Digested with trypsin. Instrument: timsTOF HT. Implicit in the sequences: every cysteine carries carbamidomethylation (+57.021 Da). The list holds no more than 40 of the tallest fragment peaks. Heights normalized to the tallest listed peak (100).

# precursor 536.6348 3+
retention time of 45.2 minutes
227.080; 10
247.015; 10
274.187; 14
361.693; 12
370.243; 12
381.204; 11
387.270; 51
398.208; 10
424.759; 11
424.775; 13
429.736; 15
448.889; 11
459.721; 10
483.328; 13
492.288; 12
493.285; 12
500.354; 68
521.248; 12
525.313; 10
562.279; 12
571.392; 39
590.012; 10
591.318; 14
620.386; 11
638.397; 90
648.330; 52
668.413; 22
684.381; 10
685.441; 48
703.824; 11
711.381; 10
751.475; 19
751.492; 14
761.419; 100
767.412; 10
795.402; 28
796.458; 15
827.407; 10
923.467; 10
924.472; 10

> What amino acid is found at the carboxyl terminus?
Arginine, R.

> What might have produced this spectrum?
KLGEYGFQNALIVR
Confidence: confident, 99%

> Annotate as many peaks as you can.
  500.354 y4+
  648.330 b6+
  387.270 y3+
  685.441 y6+
  571.392 y5+
  795.402 b7+
  668.413 y6-NH3+
  796.458 y7-NH3+
  591.318 b5+
  274.187 y2+
  483.328 y4-NH3+
  370.243 y3-NH3+
  924.472 b8+ M+1
  923.467 b8+
  767.412 a7+
  398.208 b7++

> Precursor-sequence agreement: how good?
The m/z calculates to 536.6350, so the error is -0.3 ppm.

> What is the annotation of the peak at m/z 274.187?
mz=274.187; ion=y2+; description=the last 2 residues (VR), charge 1+

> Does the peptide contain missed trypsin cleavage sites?
1 missed, following K1.

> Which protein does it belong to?
Albumin (ALB, P02769, Bos taurus), residues 420 to 433.